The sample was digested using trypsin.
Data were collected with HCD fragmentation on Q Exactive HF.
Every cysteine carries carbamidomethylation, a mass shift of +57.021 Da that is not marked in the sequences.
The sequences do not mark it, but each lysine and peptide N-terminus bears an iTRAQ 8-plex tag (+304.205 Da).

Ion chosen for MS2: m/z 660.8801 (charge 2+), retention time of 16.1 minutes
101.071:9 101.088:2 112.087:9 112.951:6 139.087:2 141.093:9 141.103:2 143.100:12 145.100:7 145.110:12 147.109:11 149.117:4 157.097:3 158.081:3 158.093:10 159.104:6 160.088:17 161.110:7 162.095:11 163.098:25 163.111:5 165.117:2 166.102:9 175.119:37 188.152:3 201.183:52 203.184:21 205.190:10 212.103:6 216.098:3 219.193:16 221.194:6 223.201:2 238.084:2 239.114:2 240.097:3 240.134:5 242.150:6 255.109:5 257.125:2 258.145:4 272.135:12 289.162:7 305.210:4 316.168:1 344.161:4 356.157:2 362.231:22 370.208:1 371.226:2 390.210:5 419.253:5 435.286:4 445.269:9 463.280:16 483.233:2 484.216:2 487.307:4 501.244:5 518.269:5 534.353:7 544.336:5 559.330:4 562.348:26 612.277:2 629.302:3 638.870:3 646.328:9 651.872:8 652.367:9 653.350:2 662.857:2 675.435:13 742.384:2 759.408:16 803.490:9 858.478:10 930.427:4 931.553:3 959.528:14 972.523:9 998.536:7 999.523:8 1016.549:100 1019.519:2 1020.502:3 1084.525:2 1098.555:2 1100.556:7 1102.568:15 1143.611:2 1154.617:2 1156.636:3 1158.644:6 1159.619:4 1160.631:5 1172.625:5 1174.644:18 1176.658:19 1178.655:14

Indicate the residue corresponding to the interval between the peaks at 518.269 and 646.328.
The residue matching the gap of 128.059 is glutamine (Q), residue mass 128.059.

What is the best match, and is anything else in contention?
GTVLQQTNR [secure]

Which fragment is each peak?
175.119 (y1); 289.162 (y2); 390.210 (y3); 518.269 (y4); 646.328 (y5); 759.408 (y6); 858.478 (y7); 959.528 (y8); 362.231 (b1); 463.280 (b2); 562.348 (b3); 675.435 (b4); 803.490 (b5); 931.553 (b6); 158.093 (y1-NH3); 272.135 (y2-NH3); 501.244 (y4-NH3); 629.302 (y5-NH3); 742.384 (y6-NH3); 445.269 (b2-H2O); 544.336 (b3-H2O); 435.286 (a2); 534.353 (a3); 651.872 (precursor-H2O²⁺); 652.367 (precursor-NH3²⁺); 370.208 (internal-LQQ); 101.071 (imm. Q); 112.087 (imm. R-NH3); 305.210 (intact tag)

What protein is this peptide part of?
NAD(P)H-quinone oxidoreductase subunit K (ndhK, B0JSV5), residues 186 to 194.

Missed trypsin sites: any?
Zero.

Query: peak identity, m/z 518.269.
m/z 518.269 = y4; the last 4 residues (QTNR), charge 1+.